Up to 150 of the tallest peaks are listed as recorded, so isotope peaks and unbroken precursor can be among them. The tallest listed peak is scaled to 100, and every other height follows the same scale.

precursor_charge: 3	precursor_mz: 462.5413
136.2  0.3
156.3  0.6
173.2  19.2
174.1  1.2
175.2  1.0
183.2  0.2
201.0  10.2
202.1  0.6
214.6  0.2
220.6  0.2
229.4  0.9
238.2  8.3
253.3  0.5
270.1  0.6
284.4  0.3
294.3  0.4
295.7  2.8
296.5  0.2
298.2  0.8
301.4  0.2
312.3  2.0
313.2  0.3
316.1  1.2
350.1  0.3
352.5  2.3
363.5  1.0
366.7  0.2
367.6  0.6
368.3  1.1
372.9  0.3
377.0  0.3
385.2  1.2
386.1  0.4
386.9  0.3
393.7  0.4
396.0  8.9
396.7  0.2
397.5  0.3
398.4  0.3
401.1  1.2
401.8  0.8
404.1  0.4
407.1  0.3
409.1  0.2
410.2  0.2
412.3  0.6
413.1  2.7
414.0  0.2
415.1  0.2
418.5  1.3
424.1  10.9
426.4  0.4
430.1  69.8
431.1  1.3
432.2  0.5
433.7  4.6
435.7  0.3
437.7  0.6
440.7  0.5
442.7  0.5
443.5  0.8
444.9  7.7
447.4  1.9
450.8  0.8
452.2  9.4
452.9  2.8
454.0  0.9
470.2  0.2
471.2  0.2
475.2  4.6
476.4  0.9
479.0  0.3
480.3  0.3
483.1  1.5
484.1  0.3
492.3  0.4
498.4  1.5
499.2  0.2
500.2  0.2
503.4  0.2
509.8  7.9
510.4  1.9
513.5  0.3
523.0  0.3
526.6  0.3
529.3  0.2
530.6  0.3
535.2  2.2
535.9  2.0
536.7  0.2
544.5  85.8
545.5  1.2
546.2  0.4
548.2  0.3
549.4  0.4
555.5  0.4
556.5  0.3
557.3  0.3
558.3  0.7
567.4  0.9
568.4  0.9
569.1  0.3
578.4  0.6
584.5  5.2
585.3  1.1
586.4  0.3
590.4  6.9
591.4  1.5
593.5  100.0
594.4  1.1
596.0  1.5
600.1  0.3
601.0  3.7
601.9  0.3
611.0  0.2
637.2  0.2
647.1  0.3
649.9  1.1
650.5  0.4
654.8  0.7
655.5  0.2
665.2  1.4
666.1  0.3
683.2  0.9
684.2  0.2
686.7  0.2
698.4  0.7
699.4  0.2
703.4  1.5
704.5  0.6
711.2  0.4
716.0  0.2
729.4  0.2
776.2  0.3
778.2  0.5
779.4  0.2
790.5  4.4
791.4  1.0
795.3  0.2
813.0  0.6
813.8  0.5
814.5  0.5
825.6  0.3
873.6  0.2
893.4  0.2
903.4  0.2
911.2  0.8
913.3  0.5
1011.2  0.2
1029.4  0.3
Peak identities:
* 312.3 = y2 +HR
* 475.2 = y3 +Y
* 238.2 = y3 2+
* 590.4 = y4 +D
* 295.7 = y4 2+
* 352.5 = y5 2+ +L
* 790.5 = y6 +S
* 396.0 = y6 2+
* 452.2 = y7 2+ +I
* 509.8 = y8 2+ +D
* 593.5 = y9 2+ +S[Phospho]
* 433.7 = y10 3+ +L
* 201.0 = b2 +SL
* 544.5 = y9-H3PO4 2+
* 584.5 = y9-H2O 2+
* 601.0 = y10-H3PO4 2+
* 173.2 = a2
* 430.1 = precursor-H3PO4 3+
* 476.4 = y3 isotope
* 591.4 = y4 isotope
* 791.4 = y6 isotope
Ranked matches:
#1 SLS[Phospho]DISLDYHR 0.99
Molecular formula: C56H89N16O23P
Monoisotopic mass: 1384.6024 Da
Mass error: -0.2 ppm
Cleavages seen: 9 of 10
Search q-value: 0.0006
Measured neutral mass: 1384.602 Da
Residues whose order the peaks leave open: H10-R11

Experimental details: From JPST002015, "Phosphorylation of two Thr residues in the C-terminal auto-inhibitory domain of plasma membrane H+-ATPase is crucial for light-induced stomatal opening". The sample was obtained from Arabidopsis thaliana. Sample details: material: guard cell protoplasts; extract: phosphopeptides (HAMMOC enrichment). Digestion: trypsin. Spectrometer: LTQ Orbitrap. The fragment scans are low resolution (about ±0.5 m/z).